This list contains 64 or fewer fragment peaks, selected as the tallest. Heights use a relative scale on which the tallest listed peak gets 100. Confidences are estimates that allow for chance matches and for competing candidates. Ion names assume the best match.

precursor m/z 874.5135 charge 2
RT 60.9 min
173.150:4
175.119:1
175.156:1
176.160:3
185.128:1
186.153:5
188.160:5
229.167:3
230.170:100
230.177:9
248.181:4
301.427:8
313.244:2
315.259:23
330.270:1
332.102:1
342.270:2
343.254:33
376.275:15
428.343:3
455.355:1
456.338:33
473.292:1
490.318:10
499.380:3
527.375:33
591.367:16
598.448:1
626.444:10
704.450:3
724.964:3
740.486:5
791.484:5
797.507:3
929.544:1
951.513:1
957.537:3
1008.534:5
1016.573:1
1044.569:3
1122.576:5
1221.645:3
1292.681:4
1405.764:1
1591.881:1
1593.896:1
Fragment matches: 230.170 (tag ion) | 343.254 (b1) | 527.375 (b3) | 456.338 (b2) | 315.259 (a1) | 591.367 (y3) | 376.275 (y1) | 490.318 (y2) | 626.444 (b4) | 1122.576 (y8) | 740.486 (b5) | 1008.534 (y7) | 791.484 (y5) | 1292.681 (y10) | 428.343 (a2) | 1221.645 (y9) | 1044.569 (b8) | 704.450 (y4) | 957.537 (b7) | 797.507 (b6) | 499.380 (a3) | 185.128 (int(LA)) | 1405.764 (y11) | 951.513 (y6) | 929.544 (a7) | 332.102 (int(NGC[Carbamidomethyl])) | 473.292 (y2-17) | 598.448 (a4) | 1016.573 (a8)
ID: [TMT6plex]-ILAVNGC[Carbamidomethyl]SITNK[TMT6plex]
Confidence: 0.99
Chemical formula: C70[13C]8H136N18[15N]2O22S; Explained intensity: 86%; Backbone bonds with an ion: 11 of 11; Source protein: Membrane-associated guanylate kinase, WW and PDZ domain-containing protein 1 (Magi1, Q6RHR9); Species: Mus musculus; Neutral mass: 1747.012 Da; Order taken from the database: none

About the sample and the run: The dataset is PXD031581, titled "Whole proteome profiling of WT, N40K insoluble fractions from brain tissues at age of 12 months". The sample material stems from Mus musculus. Conditions of this sample: run type: fraction series; material: hippocampus; time: 12 months of age; extract: RIPA-insoluble fraction (8 M urea, 2% SDS); tmt mix: wild type and N40K transgenic; fraction: 32. Digestion enzyme: trypsin. Peptides were fragmented with HCD and the spectra were recorded on Q Exactive HF.